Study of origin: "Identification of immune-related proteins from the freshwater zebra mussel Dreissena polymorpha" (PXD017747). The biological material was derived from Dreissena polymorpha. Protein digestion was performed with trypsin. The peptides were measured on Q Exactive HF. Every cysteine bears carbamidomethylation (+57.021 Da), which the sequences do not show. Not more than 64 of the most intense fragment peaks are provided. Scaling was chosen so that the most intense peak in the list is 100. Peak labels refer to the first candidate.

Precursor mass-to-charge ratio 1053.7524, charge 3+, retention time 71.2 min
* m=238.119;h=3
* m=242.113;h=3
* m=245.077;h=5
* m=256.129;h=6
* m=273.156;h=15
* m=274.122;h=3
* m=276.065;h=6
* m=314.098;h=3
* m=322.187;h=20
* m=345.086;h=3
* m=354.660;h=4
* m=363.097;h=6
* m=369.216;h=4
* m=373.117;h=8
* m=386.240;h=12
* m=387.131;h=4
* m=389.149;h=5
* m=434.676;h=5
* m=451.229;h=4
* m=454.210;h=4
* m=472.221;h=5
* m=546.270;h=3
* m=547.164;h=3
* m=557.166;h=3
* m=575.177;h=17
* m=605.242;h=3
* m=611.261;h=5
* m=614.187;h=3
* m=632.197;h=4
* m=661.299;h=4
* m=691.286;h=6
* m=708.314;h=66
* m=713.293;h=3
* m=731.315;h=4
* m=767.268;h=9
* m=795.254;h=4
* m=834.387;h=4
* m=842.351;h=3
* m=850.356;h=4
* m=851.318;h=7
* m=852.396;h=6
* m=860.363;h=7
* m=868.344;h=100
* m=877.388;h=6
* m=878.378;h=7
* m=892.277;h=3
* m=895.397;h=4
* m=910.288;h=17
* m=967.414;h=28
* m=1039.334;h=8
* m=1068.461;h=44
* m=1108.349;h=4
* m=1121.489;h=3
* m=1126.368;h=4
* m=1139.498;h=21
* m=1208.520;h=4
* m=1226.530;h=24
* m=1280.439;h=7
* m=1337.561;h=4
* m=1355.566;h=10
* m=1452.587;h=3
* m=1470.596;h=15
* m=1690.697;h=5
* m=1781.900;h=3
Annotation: internal DE (245.077); b2-NH3 (256.129); b2 (273.156); internal LC (274.122); internal CD (276.065); y2 (322.187); internal CDS-H2O (345.086); y5(2+) (354.660); internal CDS (363.097); b3-NH3 (369.216); internal PDC (373.117); b3 (386.240); internal PCE (387.131); internal LCD (389.149); y6(2+) (434.676); y3 (451.229); b4 (546.270); internal CPCE (547.164); internal PDCSD (575.177); y4 (611.261); internal PDCSDG (632.197); b5 (661.299); y5-NH3 (691.286); y5 (708.314); y6-NH3 (851.318); y6 (868.344); b7-H2O (877.388); b7-NH3 (878.378); b7 (895.397); y7 (967.414); y8 (1068.461); y9-H2O (1121.489); y9 (1139.498); y10-H2O (1208.520); y10 (1226.530); y11-H2O (1337.561); y11 (1355.566); y12-H2O (1452.587); y12 (1470.596); y14 (1690.697)
Proposed peptide: TK[Carbamyl]LCDSFPDCSDGYDESATVCPCEFR
Confidence: good
Alternative assignments: none
Modifications: carbamylation on K2
Theoretical neutral mass: 3158.2362 Da
Error: -0.3 ppm
Explained intensity: 81%
Cleavages seen: 17 of 25
Measured neutral mass: 3158.235 Da
Residues the ladder does not order: T1-K2, S6-F7, P8-D12, G13-Y14, F25-R26